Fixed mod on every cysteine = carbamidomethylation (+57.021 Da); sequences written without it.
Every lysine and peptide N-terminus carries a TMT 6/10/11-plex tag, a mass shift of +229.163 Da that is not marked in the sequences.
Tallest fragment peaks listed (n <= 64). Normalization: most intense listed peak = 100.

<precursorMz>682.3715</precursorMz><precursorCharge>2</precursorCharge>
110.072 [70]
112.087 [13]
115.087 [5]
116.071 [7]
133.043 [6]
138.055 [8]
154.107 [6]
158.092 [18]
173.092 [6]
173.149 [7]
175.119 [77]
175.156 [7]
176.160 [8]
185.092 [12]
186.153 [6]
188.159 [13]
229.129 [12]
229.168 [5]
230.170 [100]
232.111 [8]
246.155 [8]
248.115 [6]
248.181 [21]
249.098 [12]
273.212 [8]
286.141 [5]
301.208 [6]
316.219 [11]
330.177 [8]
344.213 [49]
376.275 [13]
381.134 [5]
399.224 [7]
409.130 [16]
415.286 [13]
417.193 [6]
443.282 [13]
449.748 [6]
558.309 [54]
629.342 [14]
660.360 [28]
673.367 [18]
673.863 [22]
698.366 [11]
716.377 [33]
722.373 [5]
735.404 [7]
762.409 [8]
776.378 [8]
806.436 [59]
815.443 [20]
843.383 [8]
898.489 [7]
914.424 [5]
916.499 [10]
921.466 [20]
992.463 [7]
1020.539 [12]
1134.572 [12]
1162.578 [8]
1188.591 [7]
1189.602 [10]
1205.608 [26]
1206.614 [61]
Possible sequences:
* NVDASVTTTAR: confident, 99%
PTMs: only the fixed ones | Elemental formula: C53[13C]4H99N16[15N]O21 | Matched intensity: 57% | Bond coverage: 9 of 10 | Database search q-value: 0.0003 | From protein: Apolipoprotein B (APOB, E1BNR0) | Residues: 3412-3422 | Taxon: Bos taurus
Explained peaks: 112.09 is imm(R-NH3); 158.09 is y1-NH3+; 173.09 is int(TA); 175.12 is y1+; 229.13 is y2-NH3+; 230.17 is intact tag; 246.16 is y2+; 286.14 is int(VDA); 316.22 is a1+; 330.18 is y3-NH3+; 344.21 is b1+; 415.29 is a2+; 443.28 is b2+; 558.31 is b3+; 629.34 is b4+; 673.37 is precursor-H2O++; 673.86 is precursor-NH3++; 698.37 is b5-H2O+; 716.38 is b5+; 735.40 is y7+; 806.44 is y8+; 815.44 is b6+; 898.49 is b7-H2O+; 916.50 is b7+; 921.47 is y9+; 1020.54 is y10+

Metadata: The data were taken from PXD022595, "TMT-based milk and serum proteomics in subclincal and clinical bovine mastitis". The sample was sourced from Bos taurus. The sample: material: serum. Cleavage enzyme: trypsin. Acquisition instrument: Q Exactive.